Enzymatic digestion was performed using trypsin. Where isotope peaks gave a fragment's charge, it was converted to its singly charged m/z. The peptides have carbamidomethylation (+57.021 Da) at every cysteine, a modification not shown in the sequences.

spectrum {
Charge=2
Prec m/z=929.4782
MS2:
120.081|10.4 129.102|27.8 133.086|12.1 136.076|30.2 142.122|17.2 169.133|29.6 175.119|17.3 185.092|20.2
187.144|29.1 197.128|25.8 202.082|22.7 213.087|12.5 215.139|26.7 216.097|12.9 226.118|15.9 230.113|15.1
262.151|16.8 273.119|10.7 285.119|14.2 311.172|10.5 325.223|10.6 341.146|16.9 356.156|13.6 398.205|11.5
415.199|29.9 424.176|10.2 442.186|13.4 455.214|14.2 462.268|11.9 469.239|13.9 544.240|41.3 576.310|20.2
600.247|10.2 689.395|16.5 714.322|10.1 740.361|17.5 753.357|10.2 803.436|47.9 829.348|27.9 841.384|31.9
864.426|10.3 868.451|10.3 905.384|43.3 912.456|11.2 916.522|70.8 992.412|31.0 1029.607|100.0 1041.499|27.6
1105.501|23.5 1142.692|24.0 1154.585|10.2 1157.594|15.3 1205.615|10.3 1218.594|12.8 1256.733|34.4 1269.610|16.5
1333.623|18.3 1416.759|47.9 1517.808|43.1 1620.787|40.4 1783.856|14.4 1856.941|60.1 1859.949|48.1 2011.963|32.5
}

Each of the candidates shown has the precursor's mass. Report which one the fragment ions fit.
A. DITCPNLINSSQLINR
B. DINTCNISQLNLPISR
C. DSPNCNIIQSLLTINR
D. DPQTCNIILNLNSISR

Option: D; peptide: DPQTCNIILNLNSISR. Matched ions (b and y): 2 for A, 2 for B, 1 for C and 15 for D.

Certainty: 0.99
Fragment matches: 175.119 is y1, 185.092 is a2, 213.087 is b2, 262.151 is y2, 341.146 is b3, 462.268 is y4, 576.310 is y5, 689.395 is y6, 714.322 is int. PQTCNI, 803.436 is y7, 829.348 is b7, 916.522 is y8, 1029.607 is y9, 1142.692 is y10, 1256.733 is y11, 1416.759 is y12, 1517.808 is y13